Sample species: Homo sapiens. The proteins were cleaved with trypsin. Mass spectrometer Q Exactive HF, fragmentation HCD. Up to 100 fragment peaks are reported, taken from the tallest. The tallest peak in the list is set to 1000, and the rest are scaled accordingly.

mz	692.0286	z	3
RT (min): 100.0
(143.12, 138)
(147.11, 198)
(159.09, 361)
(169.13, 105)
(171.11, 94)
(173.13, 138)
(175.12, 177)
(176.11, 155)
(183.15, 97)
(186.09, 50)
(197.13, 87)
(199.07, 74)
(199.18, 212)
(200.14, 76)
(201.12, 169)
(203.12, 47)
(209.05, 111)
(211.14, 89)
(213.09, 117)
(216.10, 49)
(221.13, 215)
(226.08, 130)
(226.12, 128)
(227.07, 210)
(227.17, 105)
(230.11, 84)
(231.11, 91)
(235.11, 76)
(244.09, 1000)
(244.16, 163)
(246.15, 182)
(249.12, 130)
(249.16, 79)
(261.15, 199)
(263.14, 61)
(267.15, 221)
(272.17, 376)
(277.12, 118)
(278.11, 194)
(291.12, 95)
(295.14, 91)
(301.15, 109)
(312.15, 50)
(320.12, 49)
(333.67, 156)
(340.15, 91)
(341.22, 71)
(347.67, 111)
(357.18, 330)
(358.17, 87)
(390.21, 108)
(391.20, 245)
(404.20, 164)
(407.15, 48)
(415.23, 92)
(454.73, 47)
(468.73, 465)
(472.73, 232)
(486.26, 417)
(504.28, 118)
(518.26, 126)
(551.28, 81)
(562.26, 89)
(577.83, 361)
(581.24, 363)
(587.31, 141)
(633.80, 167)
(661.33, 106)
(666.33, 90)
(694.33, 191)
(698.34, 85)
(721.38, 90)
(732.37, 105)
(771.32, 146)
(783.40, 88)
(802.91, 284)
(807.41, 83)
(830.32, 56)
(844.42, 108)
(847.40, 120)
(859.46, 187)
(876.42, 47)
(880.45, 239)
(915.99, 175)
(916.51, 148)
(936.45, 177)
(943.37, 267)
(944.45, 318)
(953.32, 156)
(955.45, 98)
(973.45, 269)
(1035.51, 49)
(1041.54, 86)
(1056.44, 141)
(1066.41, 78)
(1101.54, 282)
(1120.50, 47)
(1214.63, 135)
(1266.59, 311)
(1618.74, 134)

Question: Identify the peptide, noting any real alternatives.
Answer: DQLIYNLLKEEQTPQNK
Certainty: 99%
Alternatives: n/a

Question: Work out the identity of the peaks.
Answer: y1 = 147.11, a2 = 216.10, b2-H2O = 226.08, b2-NH3 = 227.07, b2 = 244.09, y2 = 261.15, b3-NH3 = 340.15, internal NLL = 341.22, b3 = 357.18, internal IYN = 391.20, y4 = 486.26, internal LIYN = 504.28, y9^2+ = 551.28, y5 = 587.31, y6-NH3 = 698.34, y12^2+ = 721.38, y13^2+ = 802.91, y7 = 844.42, y14^2+ = 859.46, y15^2+ = 915.99, y8-H2O = 955.45, y8 = 973.45, y9 = 1101.54, y10 = 1214.63
Apparently also in the isolation window: DGRDHIIEVVGSSMPLIGDHQDEDK, charge 4, m/z 691.33; its peaks: b5 = 581.24, b6 = 694.33, y6 = 771.32, b7 = 807.41, b8 = 936.45, y8 = 943.37, b9 = 1035.51, y11 = 1266.59